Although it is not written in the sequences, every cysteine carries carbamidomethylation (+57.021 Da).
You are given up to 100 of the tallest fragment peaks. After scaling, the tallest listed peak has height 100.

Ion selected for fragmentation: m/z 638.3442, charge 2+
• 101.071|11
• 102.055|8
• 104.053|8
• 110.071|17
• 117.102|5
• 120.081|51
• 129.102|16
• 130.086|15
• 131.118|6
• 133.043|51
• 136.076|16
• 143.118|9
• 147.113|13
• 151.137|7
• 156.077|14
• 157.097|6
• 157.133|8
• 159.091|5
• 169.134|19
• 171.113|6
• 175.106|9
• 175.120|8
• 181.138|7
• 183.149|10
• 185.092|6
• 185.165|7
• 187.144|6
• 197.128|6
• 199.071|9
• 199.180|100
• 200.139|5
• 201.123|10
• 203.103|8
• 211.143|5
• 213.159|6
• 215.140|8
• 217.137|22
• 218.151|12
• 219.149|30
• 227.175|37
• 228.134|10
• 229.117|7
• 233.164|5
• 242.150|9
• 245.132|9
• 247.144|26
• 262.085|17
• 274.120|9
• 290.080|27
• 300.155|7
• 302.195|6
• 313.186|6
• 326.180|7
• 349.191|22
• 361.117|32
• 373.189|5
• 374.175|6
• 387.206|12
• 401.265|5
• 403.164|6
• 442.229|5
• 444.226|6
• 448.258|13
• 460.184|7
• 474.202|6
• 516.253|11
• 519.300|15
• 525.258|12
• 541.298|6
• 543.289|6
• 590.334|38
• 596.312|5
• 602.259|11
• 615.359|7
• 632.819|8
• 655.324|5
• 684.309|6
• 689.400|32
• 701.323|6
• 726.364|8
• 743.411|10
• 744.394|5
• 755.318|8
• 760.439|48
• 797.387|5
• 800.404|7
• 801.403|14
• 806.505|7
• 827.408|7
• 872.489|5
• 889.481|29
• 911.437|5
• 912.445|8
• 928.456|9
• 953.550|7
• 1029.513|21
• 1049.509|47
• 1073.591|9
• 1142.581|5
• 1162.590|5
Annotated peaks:
mz,ion
147.113,y1
218.151,y2
349.191,y3
448.258,y4
519.300,y5
590.334,y6
689.400,y7
760.439,y8
889.481,y9
1049.509,y10
525.258,y10++
1162.590,y11
227.175,b2
387.206,b3
516.253,b4
129.102,y1-H2O
130.086,y1-NH3
200.139,y2-H2O
201.123,y2-NH3
743.411,y8-NH3
199.180,a2
242.150,AVA internal
300.155,EAV internal
313.186,AVAA internal
361.117,CEA internal
373.189,AAVM internal
403.164,LCE internal
460.184,CEAV internal
474.202,LCEA internal
102.055,E immonium
104.053,M immonium
133.043,C(cam) immonium
Shortlist:
#1 LLCEAVAAVMAK (prob. 99%)
Modifications: only the fixed ones
Elemental formula: C55H98N14O16S2
Calculated mass: 1274.6727 Da
Explained intensity: 49%
Backbone bonds with an ion: 11 of 11
From protein: Arginine--tRNA ligase, cytoplasmic (RARS1, P54136)
Position in protein: 636-647
Organism: Homo sapiens
Precursor neutral mass: 1274.674 Da
Looks chimeric with: IMEIVDAITTTAQSHQR [z=3] - y1 175.120, b2 245.132, b3 374.175, y5 655.324, y6 726.364, y7 827.408, y8 928.456, y9 1029.513

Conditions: This sample is of Homo sapiens origin. Experimental condition: strain: HCA2-hTert; material: primary fibroblasts; genotype: ATG5 knockout; treatment: heavy SILAC labeling (13C6 Arg, 13C6 Lys); time: 4 days of labeling; medium: SILAC MEM with 15% dialyzed FBS; setting: confluent quiescent culture; fraction: 7. The fragments were produced by HCD.